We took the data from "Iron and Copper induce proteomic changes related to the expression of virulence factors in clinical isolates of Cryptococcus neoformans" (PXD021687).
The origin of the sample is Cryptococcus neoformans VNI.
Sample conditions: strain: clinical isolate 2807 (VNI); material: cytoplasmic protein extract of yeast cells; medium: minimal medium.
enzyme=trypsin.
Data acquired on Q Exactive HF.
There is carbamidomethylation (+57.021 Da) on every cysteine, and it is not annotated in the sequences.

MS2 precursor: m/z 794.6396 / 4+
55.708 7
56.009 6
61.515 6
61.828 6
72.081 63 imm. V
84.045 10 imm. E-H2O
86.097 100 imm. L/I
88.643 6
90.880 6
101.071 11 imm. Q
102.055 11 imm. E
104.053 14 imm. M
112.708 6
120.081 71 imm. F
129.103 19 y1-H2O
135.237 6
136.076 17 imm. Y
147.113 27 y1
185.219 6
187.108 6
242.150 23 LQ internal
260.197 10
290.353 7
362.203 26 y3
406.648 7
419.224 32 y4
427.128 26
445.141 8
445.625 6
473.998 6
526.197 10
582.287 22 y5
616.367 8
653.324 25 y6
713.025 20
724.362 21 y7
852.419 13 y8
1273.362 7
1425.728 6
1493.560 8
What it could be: {"AKDGAGSATLSMAQAGAEFAEFVLQAAYGSQK": "60%"}